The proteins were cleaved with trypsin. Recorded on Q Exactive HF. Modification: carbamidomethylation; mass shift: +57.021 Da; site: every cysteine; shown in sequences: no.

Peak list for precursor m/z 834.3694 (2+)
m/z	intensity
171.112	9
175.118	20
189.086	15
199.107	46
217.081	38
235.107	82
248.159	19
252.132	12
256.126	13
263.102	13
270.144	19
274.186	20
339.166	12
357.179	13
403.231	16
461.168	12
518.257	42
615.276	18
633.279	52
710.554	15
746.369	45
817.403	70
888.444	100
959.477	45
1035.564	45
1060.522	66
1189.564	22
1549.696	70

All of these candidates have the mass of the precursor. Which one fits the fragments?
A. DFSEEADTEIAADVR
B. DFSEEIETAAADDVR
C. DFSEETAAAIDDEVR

DFSEETAAAIDDEVR (C). b and y ions matched to peaks: 5 for A, 5 for B and 12 for C.

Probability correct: 99%
Peak annotations:
175.118  y1
274.186  y2
403.231  y3
518.257  y4
633.279  y5
746.369  y6
817.403  y7
888.444  y8
959.477  y9
1060.522  y10
1189.564  y11
263.102  b2
615.276  y5-18
461.168  b4-18
235.107  a2
189.086  int SE-28
217.081  int SE